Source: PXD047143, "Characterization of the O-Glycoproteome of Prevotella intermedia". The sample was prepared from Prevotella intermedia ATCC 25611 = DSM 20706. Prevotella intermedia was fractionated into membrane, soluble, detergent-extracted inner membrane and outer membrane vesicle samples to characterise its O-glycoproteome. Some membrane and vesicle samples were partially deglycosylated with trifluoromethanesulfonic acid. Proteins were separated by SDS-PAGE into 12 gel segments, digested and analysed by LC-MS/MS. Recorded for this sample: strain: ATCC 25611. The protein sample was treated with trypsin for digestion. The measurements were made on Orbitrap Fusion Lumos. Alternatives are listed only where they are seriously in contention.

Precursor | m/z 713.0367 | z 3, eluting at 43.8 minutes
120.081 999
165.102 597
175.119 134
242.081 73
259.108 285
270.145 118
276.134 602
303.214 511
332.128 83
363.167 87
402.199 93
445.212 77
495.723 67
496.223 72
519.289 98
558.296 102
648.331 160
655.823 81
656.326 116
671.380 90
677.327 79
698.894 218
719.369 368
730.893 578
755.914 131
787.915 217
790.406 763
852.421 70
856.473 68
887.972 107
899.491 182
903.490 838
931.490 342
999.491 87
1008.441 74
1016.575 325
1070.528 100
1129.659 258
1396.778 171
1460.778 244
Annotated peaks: y1 +R at 175.119; y2 +K at 303.214; y4 +TD at 519.289; y5 +E at 648.331; y6 +A at 719.369; y7 +A at 790.406; y8 +L at 903.490; y9 +L at 1016.575; y10 +L at 1129.659; y13 +PSM(+15.99) at 1460.778; y13 2+ at 730.893; y14 2+ +N at 787.915; y16 2+ +SL at 887.972; y17 2+ +S at 931.490; b2 +FQ at 276.134; b3 +S at 363.167; b6 +SLN at 677.327; b9 +PSM(+15.99) at 1008.441; y13-CH4SO at 1396.778; y13-CH4SO 2+ at 698.894; y14-CH4SO 2+ at 755.914; y17-CH4SO 2+ at 899.491; b2-NH3 at 259.108; PSM(+15.99) internal at 332.128; SSLN internal at 402.199; PSM(+15.99)L internal at 445.212; PSM(+15.99)LL internal at 558.296; PSM(+15.99)LLL internal at 671.380; imm F at 120.081
Leading candidate: FQSSLNPSM(+15.99)LLLAAETDKR (prob. 0.99)
Molecular formula: C92H153N25O31S | Precursor error: -0.1 ppm | Cleavages seen: 13 of 18 | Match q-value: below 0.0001